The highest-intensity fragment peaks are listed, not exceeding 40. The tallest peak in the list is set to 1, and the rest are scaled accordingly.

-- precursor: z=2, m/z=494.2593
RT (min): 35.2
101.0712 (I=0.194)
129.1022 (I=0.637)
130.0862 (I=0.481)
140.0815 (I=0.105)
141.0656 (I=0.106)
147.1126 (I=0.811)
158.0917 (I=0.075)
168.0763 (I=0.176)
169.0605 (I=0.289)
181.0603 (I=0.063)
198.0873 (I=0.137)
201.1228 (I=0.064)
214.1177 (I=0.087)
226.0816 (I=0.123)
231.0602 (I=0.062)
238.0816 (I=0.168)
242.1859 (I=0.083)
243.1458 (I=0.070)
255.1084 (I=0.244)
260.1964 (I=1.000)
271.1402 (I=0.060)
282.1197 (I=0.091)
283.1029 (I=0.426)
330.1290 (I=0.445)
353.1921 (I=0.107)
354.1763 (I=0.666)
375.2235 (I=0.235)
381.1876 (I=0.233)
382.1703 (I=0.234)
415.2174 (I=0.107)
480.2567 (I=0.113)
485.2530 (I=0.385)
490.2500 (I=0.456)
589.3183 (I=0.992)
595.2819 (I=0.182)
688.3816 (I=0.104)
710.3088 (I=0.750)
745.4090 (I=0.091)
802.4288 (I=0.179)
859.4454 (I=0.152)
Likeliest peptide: QGGGVVDDIK
Confidence: almost certain
Chemical formula: C41H70N12O16
Precursor mass error: +0.8 ppm
Intensity explained: 83%
Bonds covered: 9 of 9
Observed mass: 986.504 Da
Residues the ladder does not order: none
Peak labels: 147.1126 y1 | 260.1964 y2 | 375.2235 y3 | 490.2500 y4 | 589.3183 y5 | 688.3816 y6 | 745.4090 y7 | 802.4288 y8 | 859.4454 y9 | 129.1022 y1-H2O | 130.0862 y1-NH3 | 242.1859 y2-H2O | 168.0763 b2-H2O | 169.0605 b2-NH3 | 226.0816 b3-NH3 | 282.1197 b4-H2O | 283.1029 b4-NH3 | 381.1876 b5-H2O | 382.1703 b5-NH3 | 480.2567 b6-H2O | 595.2819 b7-H2O | 710.3088 b8-H2O | 101.0712 a1 | 158.0917 a2 | 485.2530 precursor-H2O++ | 214.1177 int. GGV | 231.0602 int. DD | 271.1402 int. GGGV | 330.1290 int. VDD

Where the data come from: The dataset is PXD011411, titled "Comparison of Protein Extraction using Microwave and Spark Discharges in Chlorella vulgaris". Organism(s): Chlorella vulgaris. Sample details: material: whole cells; treatment: spark discharge; extract: pellet; time: directly processed. Digestion was done with trypsin. The peptide ions were fragmented by HCD; the mass spectrometer was Q Exactive.